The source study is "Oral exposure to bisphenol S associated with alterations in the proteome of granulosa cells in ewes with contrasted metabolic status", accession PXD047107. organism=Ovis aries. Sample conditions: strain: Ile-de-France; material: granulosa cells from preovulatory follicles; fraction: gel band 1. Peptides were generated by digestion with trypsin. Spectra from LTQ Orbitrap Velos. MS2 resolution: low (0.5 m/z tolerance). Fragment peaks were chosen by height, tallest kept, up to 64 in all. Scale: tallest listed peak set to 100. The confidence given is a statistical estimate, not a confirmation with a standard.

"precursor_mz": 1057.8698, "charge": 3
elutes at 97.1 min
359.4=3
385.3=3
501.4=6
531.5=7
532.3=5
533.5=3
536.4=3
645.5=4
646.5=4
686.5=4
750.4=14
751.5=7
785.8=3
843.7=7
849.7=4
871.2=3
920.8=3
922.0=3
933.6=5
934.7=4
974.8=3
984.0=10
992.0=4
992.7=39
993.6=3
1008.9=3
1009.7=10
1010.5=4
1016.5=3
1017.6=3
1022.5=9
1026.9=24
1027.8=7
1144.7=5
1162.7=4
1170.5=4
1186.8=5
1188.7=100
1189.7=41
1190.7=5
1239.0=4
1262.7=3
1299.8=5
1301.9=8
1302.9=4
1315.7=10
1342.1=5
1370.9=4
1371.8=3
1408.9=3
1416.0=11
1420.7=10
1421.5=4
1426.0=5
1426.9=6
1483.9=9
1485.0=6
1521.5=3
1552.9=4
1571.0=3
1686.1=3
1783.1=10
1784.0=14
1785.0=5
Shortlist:
  DSLSSHNQFGILALSWNIPELVNM[Oxidation]GVWK	98%
Molecular formula: C144H219N37O42S
Backbone bonds with an ion: 11 of 27
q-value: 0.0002
Observed mass: 3170.588 Da
Marked peaks: 385.3 = b4-H2O, 750.4 = y6, 751.5 = y6 iso1, 849.7 = y7, 992.7 = b18²⁺, 1016.5 = b9, 1186.8 = b11, 1188.7 = y10, 1189.7 = y10 iso1, 1299.8 = b12, 1301.9 = y11, 1302.9 = y11 iso1, 1416.0 = y12, 1420.7 = b26²⁺, 1483.9 = b14, 1485.0 = b14 iso1, 1552.9 = b15-H2O, 1571.0 = b15, 1784.0 = y15-H2O